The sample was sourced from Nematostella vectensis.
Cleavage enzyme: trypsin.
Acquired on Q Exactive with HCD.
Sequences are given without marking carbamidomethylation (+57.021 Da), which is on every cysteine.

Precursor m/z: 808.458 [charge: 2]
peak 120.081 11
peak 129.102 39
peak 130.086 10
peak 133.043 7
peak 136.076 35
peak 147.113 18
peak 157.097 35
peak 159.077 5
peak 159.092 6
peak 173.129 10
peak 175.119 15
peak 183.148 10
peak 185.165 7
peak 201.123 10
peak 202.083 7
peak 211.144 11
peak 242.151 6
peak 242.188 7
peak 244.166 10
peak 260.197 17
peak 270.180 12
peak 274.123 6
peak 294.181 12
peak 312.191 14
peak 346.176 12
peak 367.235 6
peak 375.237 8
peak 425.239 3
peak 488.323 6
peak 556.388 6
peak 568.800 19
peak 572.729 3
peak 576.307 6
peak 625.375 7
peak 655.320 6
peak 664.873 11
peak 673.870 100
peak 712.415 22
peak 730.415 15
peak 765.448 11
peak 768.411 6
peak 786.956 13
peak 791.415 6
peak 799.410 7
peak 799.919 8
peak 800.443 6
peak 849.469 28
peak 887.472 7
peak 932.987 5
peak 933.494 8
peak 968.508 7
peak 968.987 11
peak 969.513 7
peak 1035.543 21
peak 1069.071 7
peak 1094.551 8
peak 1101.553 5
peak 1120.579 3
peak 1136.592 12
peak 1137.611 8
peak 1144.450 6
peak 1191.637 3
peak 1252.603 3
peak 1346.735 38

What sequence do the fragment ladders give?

The precursor at m/z 808.458, charge 2+, has a neutral mass of 1614.901 Da.

y-ion ladder, read starting at the C-terminus, from H2O plus a proton (19.018):
y1 175.119: +156.101 = R
y3 375.237: +200.118 = maybe L/I + S, or T + V; order not shown
y4 488.323: +113.086 = L/I
y5 625.375: +137.052 = H
y6 712.415: +87.040 = S
y7 849.469: +137.054 = H
y8 1035.543: +186.074 = W
y9 1136.592: +101.049 = T
y11 1346.735: +210.143 = maybe L/I + P; order not shown
From the final y ion to the whole peptide (MH+): 269.17 = maybe L/I + R; order not shown

Series: b; read from: N-terminus; start: a proton (1.007):
b? 157.097: +156.090 = maybe R, or G + V; order not shown
b? 270.180: +113.083 = L/I
b? 367.235: +97.055 = P

From b 367.235, y 1136.592 and the neutral mass: 113.09 = L/I

That gives {156.090}LPLTWHSHL{200.118}R; these steps do not settle the rest. L = Leu or Ile.

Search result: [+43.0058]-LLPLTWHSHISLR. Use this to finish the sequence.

[+43.0058]-L accounts for the 156.090 gap (calc. 156.090).
SL accounts for the 200.118 gap (calc. 200.116).
Its calculated mass is 1614.899 Da, and the precursor gives 1614.901.

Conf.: 85%
Assigned peaks: 673.87 (y11++) | 129.10 (a1) | 1346.74 (y11) | 157.10 (b1) | 849.47 (y7) | 712.42 (y6) | 1035.54 (y8) | 568.80 (y9++) | 175.12 (y1) | 730.42 (y12++) | 312.19 (PLT internal) | 270.18 (b2) | 294.18 (PLT-H2O internal) | 1136.59 (y9) | 211.14 (LP internal) | 664.87 (y11-H2O++) | 183.15 (LP-CO internal) | 173.13 (IS-CO internal) | 201.12 (IS internal) | 375.24 (y3) | 625.38 (y5) | 242.19 (a2) | 367.24 (b3) | 159.09 (imm W) | 488.32 (y4) | 425.24 (y7++)